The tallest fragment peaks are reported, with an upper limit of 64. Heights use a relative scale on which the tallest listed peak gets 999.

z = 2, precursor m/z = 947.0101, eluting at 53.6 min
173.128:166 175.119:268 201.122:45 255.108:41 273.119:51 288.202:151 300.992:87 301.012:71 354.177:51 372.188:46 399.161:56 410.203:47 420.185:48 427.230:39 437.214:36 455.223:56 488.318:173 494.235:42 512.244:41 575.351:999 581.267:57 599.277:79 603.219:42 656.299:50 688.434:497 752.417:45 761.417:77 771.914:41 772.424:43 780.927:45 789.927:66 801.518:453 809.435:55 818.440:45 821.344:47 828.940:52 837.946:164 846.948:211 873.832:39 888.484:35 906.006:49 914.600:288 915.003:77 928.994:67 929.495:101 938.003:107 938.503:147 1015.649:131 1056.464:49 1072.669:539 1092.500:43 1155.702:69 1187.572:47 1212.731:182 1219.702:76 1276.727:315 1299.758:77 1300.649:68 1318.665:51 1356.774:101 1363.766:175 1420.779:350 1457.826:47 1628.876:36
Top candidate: SLGGGTGSGM(+15.99)GTLLISK(+72.02)IR
Estimated probability: 45%
Alternatives: SLGGGTGSGM(+15.99)GTLIISK(+72.02)IR (prob. 40%)
I/L variants: identical fragment masses.
Observed mass: 1892.006 Da
Fragment ions, taking the likeliest candidate:
173.128: a2
175.119: y1
201.122: b2
273.119: GGGT internal
288.202: y2
354.177: b5-H2O
372.188: b5
455.223: b6-H2O
488.318: y3
512.244: b7-H2O
575.351: y4
599.277: b8-H2O
656.299: b9-H2O
688.434: y5
752.417: y14-H2O²⁺
761.417: y14²⁺
780.927: y15-H2O²⁺
789.927: y15²⁺
801.518: y6
809.435: y16-H2O²⁺
818.440: y16²⁺
821.344: b10
837.946: y17-H2O²⁺
846.948: y17²⁺
914.600: y7
915.003: parent-CH4SO²⁺
938.003: parent-H2O²⁺
938.503: parent-H2O²⁺ M+1
1015.649: y8
1072.669: y9
1092.500: b13
1155.702: y10-CH4SO
1187.572: b14-H2O
1212.731: y11-CH4SO
1219.702: y10
1276.727: y11
1299.758: y12-CH4SO
1300.649: b15-H2O
1318.665: b15
1356.774: y13-CH4SO
1363.766: y12
1420.779: y13
1457.826: y14-CH4SO

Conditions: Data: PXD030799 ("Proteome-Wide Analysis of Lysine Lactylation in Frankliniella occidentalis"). The sample is from Frankliniella sp. BIOUG14947-G11. Recorded for this sample: material: whole insect; extract: anti-lactyllysine immunoaffinity enrichment. Digestion was done with trypsin. Acquisition details: instrument Q Exactive HF, fragmentation HCD.